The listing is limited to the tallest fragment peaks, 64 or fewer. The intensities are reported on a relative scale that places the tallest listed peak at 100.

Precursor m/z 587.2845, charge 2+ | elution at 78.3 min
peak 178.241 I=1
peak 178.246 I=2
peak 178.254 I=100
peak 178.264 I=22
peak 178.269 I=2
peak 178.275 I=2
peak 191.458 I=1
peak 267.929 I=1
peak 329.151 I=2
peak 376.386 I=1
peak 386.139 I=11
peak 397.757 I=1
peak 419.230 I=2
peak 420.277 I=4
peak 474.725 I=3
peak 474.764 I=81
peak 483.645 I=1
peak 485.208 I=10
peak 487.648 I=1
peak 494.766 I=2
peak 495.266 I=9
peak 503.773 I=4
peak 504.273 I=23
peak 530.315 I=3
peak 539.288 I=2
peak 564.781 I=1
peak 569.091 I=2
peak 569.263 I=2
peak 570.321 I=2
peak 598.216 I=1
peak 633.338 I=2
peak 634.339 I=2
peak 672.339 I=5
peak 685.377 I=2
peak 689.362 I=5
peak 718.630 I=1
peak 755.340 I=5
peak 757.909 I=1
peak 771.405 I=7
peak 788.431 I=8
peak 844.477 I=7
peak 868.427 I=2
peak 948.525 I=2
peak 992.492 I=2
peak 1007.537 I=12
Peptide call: GFTLGNVVGM[Oxidation]Y
Assignment confidence: almost certain, 99%
Theoretical neutral mass: 1172.5536 Da; Mass error: +0.7 ppm; Bonds covered: 5 of 10; From protein: Short transmembrane mitochondrial protein 1 (STMP1, E0CX11); Protein positions: 7-17; Neutral mass: 1172.554 Da; Residues whose order the peaks leave open: G1-T3, G5-V7, G9-M10
Matched peaks: y3 (386.139), y4 (485.208), y7 (755.340), y8 (868.427), b4 (419.230), b7 (689.362), b8 (788.431), b10 (992.492), b7-NH3 (672.339), b8-NH3 (771.405)

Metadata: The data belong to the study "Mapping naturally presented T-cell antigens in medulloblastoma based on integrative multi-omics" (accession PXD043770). Organism: Homo sapiens. Sample details: material: brain tumor tissue; clinical group: medulloblastoma; extract: HLA class I immunoprecipitation (W6/32). No protease digestion was performed before the peptides were measured. Tandem mass spectra were obtained on Orbitrap Fusion Lumos by means of CID fragmentation.